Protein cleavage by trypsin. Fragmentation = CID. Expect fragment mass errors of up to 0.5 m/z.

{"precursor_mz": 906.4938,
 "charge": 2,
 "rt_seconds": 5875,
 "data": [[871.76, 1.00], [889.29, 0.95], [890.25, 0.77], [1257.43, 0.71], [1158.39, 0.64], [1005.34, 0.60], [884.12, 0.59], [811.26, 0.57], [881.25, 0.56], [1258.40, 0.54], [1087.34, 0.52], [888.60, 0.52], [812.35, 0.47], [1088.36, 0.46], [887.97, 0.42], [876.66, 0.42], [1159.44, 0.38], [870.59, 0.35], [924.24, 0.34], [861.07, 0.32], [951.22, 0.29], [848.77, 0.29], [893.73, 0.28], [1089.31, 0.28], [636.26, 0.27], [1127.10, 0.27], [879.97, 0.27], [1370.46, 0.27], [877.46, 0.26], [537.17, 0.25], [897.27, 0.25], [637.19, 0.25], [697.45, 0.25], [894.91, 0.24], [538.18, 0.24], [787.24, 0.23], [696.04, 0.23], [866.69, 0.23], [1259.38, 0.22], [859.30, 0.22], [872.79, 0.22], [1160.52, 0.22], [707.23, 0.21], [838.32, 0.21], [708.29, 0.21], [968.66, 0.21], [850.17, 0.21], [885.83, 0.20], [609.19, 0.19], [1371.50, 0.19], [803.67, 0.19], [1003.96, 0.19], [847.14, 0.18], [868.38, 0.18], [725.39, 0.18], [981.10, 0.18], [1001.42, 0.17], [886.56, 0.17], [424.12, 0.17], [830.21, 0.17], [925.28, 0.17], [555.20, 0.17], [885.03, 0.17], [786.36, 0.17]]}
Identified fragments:
609.19  y5
811.26  y7 +DS
924.24  y8 +L
1087.34  y9 +Y
1158.39  y10 +A
1257.43  y11 +V
1370.46  y12 +I
555.20  b6
725.39  b8 +VA
1001.42  b10 +YL
424.12  b5-H2O
537.17  b6-H2O
636.26  b7-H2O
707.23  b8-H2O
897.27  parent-H2O++
925.28  y8 isotope
1088.36  y9 isotope
1159.44  y10 isotope
1258.40  y11 isotope
1371.50  y12 isotope
Sequence: TIGGLIVAYLDSSFLDK
Assignment confidence: 99%
PTMs: none
Elemental formula: C84H134N18O26
Error: +0.8 ppm
Bonds covered: 7 of 16
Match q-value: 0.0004
Neutral mass: 1810.973 Da